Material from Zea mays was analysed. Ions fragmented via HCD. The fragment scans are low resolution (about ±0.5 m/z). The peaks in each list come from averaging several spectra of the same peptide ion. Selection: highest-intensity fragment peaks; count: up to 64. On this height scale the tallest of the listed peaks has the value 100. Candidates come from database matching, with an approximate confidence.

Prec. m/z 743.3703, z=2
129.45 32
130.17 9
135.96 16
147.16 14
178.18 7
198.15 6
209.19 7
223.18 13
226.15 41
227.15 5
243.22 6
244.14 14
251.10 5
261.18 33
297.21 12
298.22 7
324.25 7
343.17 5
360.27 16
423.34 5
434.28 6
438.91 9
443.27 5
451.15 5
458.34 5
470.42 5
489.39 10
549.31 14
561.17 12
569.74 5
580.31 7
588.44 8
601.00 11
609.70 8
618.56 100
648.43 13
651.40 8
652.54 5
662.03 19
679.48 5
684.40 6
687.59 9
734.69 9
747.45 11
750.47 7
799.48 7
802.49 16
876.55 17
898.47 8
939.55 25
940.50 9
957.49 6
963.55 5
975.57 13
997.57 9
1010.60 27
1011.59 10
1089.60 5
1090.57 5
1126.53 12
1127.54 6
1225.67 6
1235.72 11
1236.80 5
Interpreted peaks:
- y1-NH3, 130.17
- y1, 147.16
- a2, 223.18
- y2-H2O, 243.22
- y2-NH3, 244.14
- b2, 251.10
- y2, 261.18
- y3, 360.27
- b4-H2O, 458.34
- y8^2, 470.42
- y4, 489.39
- y5, 588.44
- y11^2, 618.56
- y12^2, 662.03
- b6, 684.40
- y6, 687.59
- p-H2O^2, 734.69
- b7, 799.48
- y7, 802.49
- b8, 898.47
- y8, 939.55
- y8+i, 940.50
- b9, 997.57
- y9, 1010.60
- y9+i, 1011.59
- b10, 1126.53
- b10+i, 1127.54
- b11, 1225.67
- y11, 1235.72
- y11+i, 1236.80
Proposed peptides: {"YSPQAHDVVEVNK": "99%"}
Modifications: none
Explained intensity: 57%
Backbone bonds with an ion: 11 of 12
Order taken from the database: P3-Q4